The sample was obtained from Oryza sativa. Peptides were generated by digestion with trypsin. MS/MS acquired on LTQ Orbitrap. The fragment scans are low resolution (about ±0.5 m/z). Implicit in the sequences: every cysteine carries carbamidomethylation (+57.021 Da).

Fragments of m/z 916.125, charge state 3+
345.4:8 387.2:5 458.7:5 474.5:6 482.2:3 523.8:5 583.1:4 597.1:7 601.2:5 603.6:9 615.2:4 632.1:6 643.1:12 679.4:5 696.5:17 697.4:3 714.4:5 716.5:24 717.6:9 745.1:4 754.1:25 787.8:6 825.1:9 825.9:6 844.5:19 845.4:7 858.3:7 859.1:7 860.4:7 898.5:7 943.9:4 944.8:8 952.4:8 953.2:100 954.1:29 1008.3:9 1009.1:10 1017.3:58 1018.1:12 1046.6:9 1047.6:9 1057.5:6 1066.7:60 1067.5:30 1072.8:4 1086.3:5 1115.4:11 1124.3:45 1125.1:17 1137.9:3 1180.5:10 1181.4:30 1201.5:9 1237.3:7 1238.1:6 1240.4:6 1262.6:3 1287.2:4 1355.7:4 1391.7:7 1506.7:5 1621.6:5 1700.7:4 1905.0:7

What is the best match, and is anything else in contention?
SSVLLDVKPWDDETDMAKLEEAVR
Conf.: 0.99

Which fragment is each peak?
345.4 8 y3
387.2 5 b4
458.7 5 unassigned
474.5 6 y4
482.2 3 unassigned
523.8 5 y9^2
583.1 4 unassigned
597.1 7 unassigned
601.2 5 unassigned
603.6 9 y15^3 or y5
615.2 4 b6
632.1 6 y11^2
643.1 12 unassigned
679.4 5 unassigned
696.5 17 y12^2 or b7-18
697.4 3 unassigned
714.4 5 b7
716.5 24 y6
717.6 9 y6 M+1
745.1 4 y13-18^2
754.1 25 y13^2
787.8 6 unassigned
825.1 9 b22^3 or y21^3
825.9 6 unassigned
844.5 19 y7
845.4 7 y7 M+1
858.3 7 unassigned
859.1 7 unassigned
860.4 7 unassigned
898.5 7 y8-17
943.9 4 unassigned
944.8 8 unassigned
952.4 8 b17^2
953.2 100 y16^2
954.1 29 unassigned
1008.3 9 y17-18^2
1009.1 10 unassigned
1017.3 58 y17^2
1018.1 12 unassigned
1046.6 9 y9
1047.6 9 unassigned
1057.5 6 y18-18^2
1066.7 60 y18^2
1067.5 30 unassigned
1072.8 4 b19^2
1086.3 5 unassigned
1115.4 11 y19-18^2
1124.3 45 y19^2
1125.1 17 unassigned
1137.9 3 unassigned
1180.5 10 y20^2
1181.4 30 unassigned
1201.5 9 b21^2
1237.3 7 unassigned
1238.1 6 unassigned
1240.4 6 unassigned
1262.6 3 y11
1287.2 4 unassigned
1355.7 4 b12
1391.7 7 y12
1506.7 5 y13
1621.6 5 y14
1700.7 4 b15
1905.0 7 y16

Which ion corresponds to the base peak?
You are looking at y16^2 at m/z 953.2, which corresponds to the last 16 residues (PWDDETDMAKLEEAVR), charge 2+.